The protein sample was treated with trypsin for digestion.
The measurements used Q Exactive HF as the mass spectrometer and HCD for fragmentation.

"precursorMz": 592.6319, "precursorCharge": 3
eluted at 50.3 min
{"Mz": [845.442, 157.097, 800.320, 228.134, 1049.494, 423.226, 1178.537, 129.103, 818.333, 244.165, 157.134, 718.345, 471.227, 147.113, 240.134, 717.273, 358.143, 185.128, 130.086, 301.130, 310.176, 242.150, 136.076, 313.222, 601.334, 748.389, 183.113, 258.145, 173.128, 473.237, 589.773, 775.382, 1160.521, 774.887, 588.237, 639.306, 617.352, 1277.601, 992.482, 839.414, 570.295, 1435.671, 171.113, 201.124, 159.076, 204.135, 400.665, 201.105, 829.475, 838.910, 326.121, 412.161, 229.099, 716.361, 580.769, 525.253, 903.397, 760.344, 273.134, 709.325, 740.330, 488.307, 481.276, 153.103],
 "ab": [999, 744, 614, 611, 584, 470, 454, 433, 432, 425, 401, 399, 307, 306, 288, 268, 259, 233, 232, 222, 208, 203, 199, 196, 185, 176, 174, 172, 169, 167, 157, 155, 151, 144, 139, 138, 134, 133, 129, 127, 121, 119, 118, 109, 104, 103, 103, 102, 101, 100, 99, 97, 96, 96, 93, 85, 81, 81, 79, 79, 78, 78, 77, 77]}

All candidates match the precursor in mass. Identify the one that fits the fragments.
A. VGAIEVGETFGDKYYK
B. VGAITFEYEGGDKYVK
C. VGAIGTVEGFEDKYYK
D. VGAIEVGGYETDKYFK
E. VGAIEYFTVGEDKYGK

C

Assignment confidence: 99%
Matched peaks: y1 = 147.113; y2 = 310.176; y3 = 473.237; y4 = 601.334; y5 = 716.361; y7 = 992.482; y8 = 1049.494; y8²⁺ = 525.253; y9 = 1178.537; y9²⁺ = 589.773; y10 = 1277.601; y10²⁺ = 639.306; y12 = 1435.671; y12²⁺ = 718.345; y13²⁺ = 774.887; y15²⁺ = 838.910; b2 = 157.097; b3 = 228.134; y1-NH3 = 130.086; y9-H2O = 1160.521; y9-H2O²⁺ = 580.769; b6-H2O = 481.276; a2 = 129.103; AI-CO internal = 157.134; GT internal = 159.076; IG internal = 171.113; TV-CO internal = 173.128; TV-H2O internal = 183.113; AI internal = 185.128; TV internal = 201.124; GTV-H2O internal = 240.134; GAI internal = 242.150; GTV internal = 258.145; Y immonium = 136.076; y13²⁺+i = 775.382; y15²⁺+i = 839.414